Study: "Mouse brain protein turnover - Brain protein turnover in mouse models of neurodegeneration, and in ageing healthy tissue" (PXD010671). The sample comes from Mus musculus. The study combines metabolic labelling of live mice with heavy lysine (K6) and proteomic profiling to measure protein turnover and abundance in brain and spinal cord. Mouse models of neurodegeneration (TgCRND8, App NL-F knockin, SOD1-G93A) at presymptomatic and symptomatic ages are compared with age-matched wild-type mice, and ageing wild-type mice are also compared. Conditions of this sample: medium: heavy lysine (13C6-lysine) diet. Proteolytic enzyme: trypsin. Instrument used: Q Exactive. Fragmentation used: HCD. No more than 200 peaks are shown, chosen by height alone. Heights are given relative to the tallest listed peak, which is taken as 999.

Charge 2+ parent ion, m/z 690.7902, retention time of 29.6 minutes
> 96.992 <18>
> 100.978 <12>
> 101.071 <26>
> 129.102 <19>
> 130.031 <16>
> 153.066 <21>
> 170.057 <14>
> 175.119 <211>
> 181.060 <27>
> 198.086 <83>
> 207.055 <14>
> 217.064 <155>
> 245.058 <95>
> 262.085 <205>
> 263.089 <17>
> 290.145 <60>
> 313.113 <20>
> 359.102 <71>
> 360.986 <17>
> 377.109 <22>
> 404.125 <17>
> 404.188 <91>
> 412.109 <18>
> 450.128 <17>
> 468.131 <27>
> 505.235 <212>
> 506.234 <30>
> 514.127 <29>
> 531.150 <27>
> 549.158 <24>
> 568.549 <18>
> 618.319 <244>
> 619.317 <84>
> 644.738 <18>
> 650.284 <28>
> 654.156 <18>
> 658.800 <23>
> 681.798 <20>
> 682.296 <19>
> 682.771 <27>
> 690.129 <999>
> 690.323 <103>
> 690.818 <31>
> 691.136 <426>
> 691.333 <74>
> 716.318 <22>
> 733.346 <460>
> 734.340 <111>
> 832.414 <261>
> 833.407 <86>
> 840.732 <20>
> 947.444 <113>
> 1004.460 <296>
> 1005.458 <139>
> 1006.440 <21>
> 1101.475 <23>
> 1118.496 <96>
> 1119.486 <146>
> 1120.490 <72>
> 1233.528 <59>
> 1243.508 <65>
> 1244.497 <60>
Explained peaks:
175.119 → y1
290.145 → y2
404.188 → y3
505.235 → y4
618.319 → y5
733.346 → y6
832.414 → y7
947.444 → y8
1004.460 → y9
1119.486 → y10
1233.528 → y11
262.085 → b2
377.109 → b3
549.158 → b5
716.318 → y6-NH3
1101.475 → y10-H2O
198.086 → b2-CH4SO
245.058 → b2-NH3
313.113 → b3-CH4SO
359.102 → b3-H2O
531.150 → b5-H2O
263.089 → b2 iso1
506.234 → y4 iso1
619.317 → y5 iso1
1005.458 → y9 iso1
1120.490 → y10 iso1
Candidates, best first:
1. M[Oxidation]NN[Deamidated]GDVDLTNDR - 99%
Formula: C52H85N17O25S
Calculated monoisotopic mass: 1379.5623 Da
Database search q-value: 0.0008
Species: Mus musculus
Measured neutral mass: 1379.566 Da
Order taken from the database: none